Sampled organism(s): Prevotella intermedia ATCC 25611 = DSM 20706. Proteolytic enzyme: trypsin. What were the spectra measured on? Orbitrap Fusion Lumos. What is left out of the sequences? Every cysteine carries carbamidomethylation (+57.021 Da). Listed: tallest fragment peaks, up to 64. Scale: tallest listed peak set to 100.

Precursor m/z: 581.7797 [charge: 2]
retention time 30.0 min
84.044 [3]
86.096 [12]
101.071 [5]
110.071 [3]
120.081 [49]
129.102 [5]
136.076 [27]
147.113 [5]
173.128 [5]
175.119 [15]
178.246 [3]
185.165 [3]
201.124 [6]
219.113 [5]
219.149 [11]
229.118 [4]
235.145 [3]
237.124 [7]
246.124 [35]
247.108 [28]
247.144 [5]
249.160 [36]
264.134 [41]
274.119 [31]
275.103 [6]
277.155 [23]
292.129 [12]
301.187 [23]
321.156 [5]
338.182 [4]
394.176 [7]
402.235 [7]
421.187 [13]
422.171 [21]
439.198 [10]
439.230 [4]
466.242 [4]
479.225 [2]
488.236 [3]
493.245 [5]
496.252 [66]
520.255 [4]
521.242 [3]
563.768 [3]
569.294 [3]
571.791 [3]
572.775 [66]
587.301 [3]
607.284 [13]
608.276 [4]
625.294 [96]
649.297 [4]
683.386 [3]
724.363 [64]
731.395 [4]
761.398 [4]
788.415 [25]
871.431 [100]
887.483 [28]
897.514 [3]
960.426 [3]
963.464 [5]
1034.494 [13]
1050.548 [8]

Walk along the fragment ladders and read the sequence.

The neutral mass is 1161.545 Da for the 2+ precursor at m/z 581.7797.

Starting from water plus a proton (19.018), the y series reads from the C-terminus:
y1 175.119: +156.101 = R
y2 338.182: +163.063 = Y
y3 439.230: +101.048 = T
y4 496.252: +57.022 = G
y5 625.294: +129.042 = E
y6 724.363: +99.069 = V
y7 871.431: +147.068 = F
y8 1034.494: +163.063 = Y
Going from the last y ion to the whole peptide (MH+): 128.06 = Q

b series, N-terminal end first, starting from the mass of a proton (1.007):
b2 292.129: +291.122 = a gap consistent with Q + Y
b3 439.198: +147.069 = F

The sequence assigned to this spectrum is QYFVEGTYR, and its computed mass is 1161.545 Da.

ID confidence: 99%
Labelled peaks: 871.43: y7, 625.29: y5, 496.25: y4, 572.78: p-H2O++, 724.36: y6, 120.08: imm. F, 264.13: a2, 274.12: b2-H2O, 136.08: imm. Y, 422.17: b3-NH3, 175.12: y1, 421.19: b3-H2O, 1034.49: y8, 607.28: y5-H2O, 292.13: b2, 219.15: int. FV-CO, 439.20: b3, 275.10: b2-NH3, 201.12: int. VE-CO, 101.07: a1, 247.14: int. FV, 321.16: y2-NH3, 229.12: int. VE, 338.18: y2, 520.26: b4-H2O, 439.23: y3, 649.30: b5-H2O, 84.04: imm. E-H2O, 521.24: b4-NH3, 479.23: y4-NH3
Further peaks fit a co-eluting peptide: IYVGSEITPGK [z=2] - 147.11: y1, 277.16: b2, 301.19: y3, 402.24: y4, 731.40: y7, 788.42: y8, 887.48: y9, 1050.55: y10